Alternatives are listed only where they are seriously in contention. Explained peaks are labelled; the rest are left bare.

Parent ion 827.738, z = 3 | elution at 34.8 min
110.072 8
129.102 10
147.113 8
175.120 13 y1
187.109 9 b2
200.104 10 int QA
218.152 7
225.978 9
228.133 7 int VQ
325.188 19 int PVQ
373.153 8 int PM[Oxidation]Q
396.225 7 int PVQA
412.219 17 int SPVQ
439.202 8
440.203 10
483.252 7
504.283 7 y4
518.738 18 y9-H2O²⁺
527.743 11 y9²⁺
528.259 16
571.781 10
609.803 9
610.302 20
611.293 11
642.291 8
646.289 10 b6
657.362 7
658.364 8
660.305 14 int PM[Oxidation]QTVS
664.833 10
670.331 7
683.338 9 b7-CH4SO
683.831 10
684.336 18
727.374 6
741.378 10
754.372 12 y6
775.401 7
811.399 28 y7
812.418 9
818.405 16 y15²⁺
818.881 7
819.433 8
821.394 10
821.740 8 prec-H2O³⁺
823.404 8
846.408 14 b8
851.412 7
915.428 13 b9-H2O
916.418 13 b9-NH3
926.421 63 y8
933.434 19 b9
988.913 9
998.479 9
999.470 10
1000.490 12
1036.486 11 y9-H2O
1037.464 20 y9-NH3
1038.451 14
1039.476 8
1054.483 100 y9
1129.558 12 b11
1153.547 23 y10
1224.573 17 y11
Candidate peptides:
1) SVSPM[Oxidation]QTVSPVQAVQN[Deamidated]GSYETVR (prob. 0.95)
PTMs: oxidation on M5 and deamidation on N16; Molecular formula: C104H169N29O39S; Intensity explained: 61%; Backbone bonds with an ion: 13 of 22; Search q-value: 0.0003; Organism: Scophthalmus maximus; Residues the ladder does not order: S1-V2, S3-Q6, T7-V8, P10-V11, S18-Y19, E20-V22

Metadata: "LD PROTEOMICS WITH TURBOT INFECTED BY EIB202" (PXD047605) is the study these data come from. The sample under study is from Scophthalmus maximus. Recorded for this sample: material: liver lipid droplets; time: 48 hours post-injection; treatment: PBS injection (control). Proteolysis: trypsin. The fragmentation method was HCD, and the measurements were made on Q Exactive HF.